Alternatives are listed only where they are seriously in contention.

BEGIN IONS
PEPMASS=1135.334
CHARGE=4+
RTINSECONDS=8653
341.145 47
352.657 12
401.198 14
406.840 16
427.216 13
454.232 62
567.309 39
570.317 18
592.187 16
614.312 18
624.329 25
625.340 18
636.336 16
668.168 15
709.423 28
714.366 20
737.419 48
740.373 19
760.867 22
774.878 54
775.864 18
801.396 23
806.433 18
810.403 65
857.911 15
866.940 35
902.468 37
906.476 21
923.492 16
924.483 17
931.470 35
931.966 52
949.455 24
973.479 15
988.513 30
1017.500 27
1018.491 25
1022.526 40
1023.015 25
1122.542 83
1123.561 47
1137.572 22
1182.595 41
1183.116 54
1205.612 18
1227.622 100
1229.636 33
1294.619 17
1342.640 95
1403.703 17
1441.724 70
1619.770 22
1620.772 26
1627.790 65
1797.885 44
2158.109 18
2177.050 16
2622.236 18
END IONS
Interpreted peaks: {"341.145": "PQD internal", "427.216": "LTDP internal", "454.232": "IPQD internal", "567.309": "PQDIL internal", "614.312": "y10++", "774.878": "b14++", "801.396": "b15-H2O++", "810.403": "b15++", "866.940": "b16++", "902.468": "y7", "906.476": "b8", "931.470": "b17++", "931.966": "b17++ isotope", "1017.500": "y8", "1022.526": "b19-H2O++", "1023.015": "b19-NH3++", "1122.542": "b10", "1182.595": "y20++", "1227.622": "y10", "1342.640": "y11", "1441.724": "y12", "1619.770": "b15", "1620.772": "b15 isotope", "1627.790": "y13", "1797.885": "y15", "2158.109": "b20-NH3"}
Match: VVHQDVDLTDPSLEALEISIPQDILGIWVDPIDSTYQYIK
ID confidence: fairly high, 90%
Mods: none | Calculated monoisotopic mass: 4537.3156 Da | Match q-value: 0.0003 | Neutral mass: 4537.307 Da | Order taken from the database: V1-L8, T9-D10, P11-E14, I18-I20, P21-L25, G26-I27, P31-I32, S34-K40

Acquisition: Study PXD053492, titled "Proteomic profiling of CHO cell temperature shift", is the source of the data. The material is from Cricetulus griseus. Sample conditions: strain: CHO-K1 (monoclonal antibody producing); material: cells; medium: SFM-II; treatment: temperature shift to 31 °C. Proteins were proteolysed with trypsin. Instrument and fragmentation method: Orbitrap Eclipse, HCD.